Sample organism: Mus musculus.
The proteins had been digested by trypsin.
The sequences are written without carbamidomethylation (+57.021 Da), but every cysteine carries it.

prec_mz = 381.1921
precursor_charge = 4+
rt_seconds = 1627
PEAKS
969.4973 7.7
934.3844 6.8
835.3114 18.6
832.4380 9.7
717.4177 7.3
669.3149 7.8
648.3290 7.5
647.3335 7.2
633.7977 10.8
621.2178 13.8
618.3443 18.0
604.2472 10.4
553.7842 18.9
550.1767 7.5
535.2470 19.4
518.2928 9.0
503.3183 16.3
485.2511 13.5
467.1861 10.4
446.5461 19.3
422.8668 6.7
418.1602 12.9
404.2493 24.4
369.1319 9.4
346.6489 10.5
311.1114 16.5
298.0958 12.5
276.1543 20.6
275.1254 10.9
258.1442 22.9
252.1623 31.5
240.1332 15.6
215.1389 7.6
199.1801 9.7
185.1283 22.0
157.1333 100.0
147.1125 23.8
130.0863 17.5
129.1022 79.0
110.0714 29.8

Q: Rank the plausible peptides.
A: ALACHHDVDVKEK [0.99]

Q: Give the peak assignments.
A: imm. H (110.07) | y1-H2O (129.10) | y1-NH3 (130.09) | y1 (147.11) | a2 (157.13) | b2 (185.13) | y4++ (252.16) | y2-H2O (258.14) | int HH (275.13) | y2 (276.15) | int CH (298.10) | int ACH (369.13) | y3 (404.25) | y10+++ (422.87) | y11+++ (446.55) | int HDVD (467.19) | y8++ (485.25) | y4 (503.32) | b5-H2O (535.25) | y9++ (553.78) | y5 (618.34) | y10++ (633.80) | y11++ (669.31) | y6 (717.42) | y7 (832.44) | y8 (969.50)